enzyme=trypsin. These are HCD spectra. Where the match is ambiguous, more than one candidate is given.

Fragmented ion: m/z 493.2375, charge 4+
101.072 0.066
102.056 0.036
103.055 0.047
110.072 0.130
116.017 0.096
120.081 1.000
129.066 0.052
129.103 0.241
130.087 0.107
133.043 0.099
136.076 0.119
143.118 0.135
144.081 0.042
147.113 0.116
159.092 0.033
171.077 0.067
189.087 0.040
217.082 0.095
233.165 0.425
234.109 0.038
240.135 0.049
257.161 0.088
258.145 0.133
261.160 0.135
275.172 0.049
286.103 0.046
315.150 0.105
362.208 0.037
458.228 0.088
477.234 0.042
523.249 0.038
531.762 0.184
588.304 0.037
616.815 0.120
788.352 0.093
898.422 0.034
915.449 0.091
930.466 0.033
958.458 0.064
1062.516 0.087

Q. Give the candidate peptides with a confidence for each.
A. FITDC(cam)TGLFSERMHQK (0.99)

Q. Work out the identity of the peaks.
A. 120.081: immonium F, 233.165: a2, 129.103: y1-H2O, 531.762: y8^2, 261.160: b2, 258.145: y2-NH3, 110.072: immonium H, 616.815: y10^2, 147.113: y1, 130.087: y1-NH3, 133.043: immonium C(cam), 217.082: int. TD, 915.449: y7, 257.161: y2-H2O, 458.228: y7^2, 1062.516: y8, 101.072: immonium Q, 275.172: y2, 477.234: b4, 189.087: int. TD-CO, 523.249: y8-NH3^2, 362.208: b3, 588.304: y9^2, 102.056: immonium E, 898.422: y7-NH3

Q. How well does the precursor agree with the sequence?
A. Since the calculated m/z is 493.2369, the error works out to +1.2 ppm.

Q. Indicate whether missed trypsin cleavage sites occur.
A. 1, located after R12.

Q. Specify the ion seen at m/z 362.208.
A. m/z 362.208 is labelled b3, which refers to the first 3 residues (FIT), charge 1+.